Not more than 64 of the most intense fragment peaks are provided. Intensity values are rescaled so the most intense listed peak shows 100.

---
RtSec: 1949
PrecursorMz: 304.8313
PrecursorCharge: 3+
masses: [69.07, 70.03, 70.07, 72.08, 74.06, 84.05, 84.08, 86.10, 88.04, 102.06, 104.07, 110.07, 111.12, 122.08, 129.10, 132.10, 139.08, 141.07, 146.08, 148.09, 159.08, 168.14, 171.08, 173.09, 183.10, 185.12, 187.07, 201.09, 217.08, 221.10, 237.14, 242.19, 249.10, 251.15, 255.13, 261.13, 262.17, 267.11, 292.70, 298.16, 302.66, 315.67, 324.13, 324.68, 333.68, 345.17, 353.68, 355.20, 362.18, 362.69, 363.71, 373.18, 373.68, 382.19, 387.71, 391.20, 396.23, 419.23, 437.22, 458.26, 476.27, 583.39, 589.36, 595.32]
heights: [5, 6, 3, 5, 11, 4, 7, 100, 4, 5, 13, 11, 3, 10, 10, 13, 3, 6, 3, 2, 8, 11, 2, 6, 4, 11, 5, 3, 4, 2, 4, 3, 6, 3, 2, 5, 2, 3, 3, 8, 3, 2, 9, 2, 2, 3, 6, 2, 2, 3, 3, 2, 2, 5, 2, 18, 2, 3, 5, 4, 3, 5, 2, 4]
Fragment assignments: T immonium at 74.06; E-H2O immonium at 84.05; K-NH3 immonium at 84.08; L/I immonium at 86.10; D immonium at 88.04; E immonium at 102.06; H immonium at 110.07; y1 at 132.10; a2 at 159.08; b2 at 187.07; TD internal at 217.08; LK internal at 242.19; EH-H2O internal at 249.10; HL internal at 251.15; EH internal at 267.11; b3 at 324.13; b6-H2O^2 at 324.68; b6^2 at 333.68; KTD internal at 345.17; y6-NH3^2 at 355.20; y6^2 at 363.71; b7-H2O^2 at 382.19; b7^2 at 391.20; y7-H2O^2 at 419.23; b4 at 437.22; y4-H2O at 458.26; y4 at 476.27; y5 at 589.36
Sequence: GEHLKTDL 99%
PTMs: none
Monoisotopic mass: 911.4712 Da
Precursor mass error: +0.9 ppm
Intensity explained: 60%
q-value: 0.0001
Species: Homo sapiens

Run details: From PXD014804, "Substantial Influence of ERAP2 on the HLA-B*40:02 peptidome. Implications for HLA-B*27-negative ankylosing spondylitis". Sample species: Homo sapiens. The sample: strain: HMy2.C1R transfected with HLA-B*40:02; material: B lymphoblastoid cells; extract: HLA class I-bound peptides (W6/32 immunoaffinity, acid elution). Undigested sample; no protease applied. The fragmentation method was HCD, and the measurements were made on Q Exactive.